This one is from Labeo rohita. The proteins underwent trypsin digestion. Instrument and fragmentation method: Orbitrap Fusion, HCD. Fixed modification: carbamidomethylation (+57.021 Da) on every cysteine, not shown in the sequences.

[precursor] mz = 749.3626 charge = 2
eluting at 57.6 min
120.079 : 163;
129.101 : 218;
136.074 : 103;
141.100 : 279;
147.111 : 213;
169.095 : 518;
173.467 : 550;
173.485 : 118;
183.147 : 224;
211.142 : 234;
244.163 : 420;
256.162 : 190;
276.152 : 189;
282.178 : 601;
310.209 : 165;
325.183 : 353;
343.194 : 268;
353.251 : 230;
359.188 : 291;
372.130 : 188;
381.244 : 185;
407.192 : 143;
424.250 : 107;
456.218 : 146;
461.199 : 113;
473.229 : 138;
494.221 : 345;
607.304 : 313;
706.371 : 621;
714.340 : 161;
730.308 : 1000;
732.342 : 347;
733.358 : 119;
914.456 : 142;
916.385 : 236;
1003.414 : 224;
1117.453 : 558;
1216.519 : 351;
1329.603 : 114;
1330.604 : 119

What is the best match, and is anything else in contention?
{"APLVNSWPCNPDK": 0.99}

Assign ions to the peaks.
129.101 [y1-H2O] | 141.100 [a2] | 147.111 [y1] | 169.095 [b2] | 183.147 [int. PL-CO] | 211.142 [int. PL] | 282.178 [b3] | 310.209 [int. PLV] | 353.251 [a4] | 359.188 [y3] | 372.130 [int. PCN] | 381.244 [b4] | 424.250 [int. PLVN] | 473.229 [y4] | 730.308 [y6] | 916.385 [y7] | 1003.414 [y8] | 1117.453 [y9] | 1216.519 [y10] | 1329.603 [y11] | 1330.604 [y11 isotope]

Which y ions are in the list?
y1, y3, y4, y6, y7, y8, y9, y10 and y11.

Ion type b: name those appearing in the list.
b2, b3 and b4.

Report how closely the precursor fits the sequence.
Taking 749.3614 as the calculated m/z, the error equals +1.6 ppm.